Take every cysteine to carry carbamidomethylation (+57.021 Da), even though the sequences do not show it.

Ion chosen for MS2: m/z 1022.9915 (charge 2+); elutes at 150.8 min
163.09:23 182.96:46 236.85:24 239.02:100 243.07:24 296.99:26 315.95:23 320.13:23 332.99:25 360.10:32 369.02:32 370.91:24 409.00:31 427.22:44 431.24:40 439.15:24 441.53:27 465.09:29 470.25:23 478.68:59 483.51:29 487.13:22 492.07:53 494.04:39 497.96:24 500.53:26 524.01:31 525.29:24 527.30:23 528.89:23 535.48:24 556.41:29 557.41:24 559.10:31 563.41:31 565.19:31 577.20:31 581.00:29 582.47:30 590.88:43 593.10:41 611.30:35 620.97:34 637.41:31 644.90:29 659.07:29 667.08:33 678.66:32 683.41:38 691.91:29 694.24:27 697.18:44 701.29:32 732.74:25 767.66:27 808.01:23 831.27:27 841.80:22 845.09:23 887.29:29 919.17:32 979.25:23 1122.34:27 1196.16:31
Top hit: no reliable match
Observed mass: 2043.968 Da

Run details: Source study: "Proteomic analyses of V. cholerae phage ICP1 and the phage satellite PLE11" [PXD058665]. Species in the dataset: Vibrio cholerae O1 biovar El Tor str. N16961 and Vibrio phage ICP1_2006_E. enzyme=trypsin. The measurements used Orbitrap Fusion Lumos as the mass spectrometer and HCD for fragmentation. The fragment scans are low resolution (about ±0.5 m/z).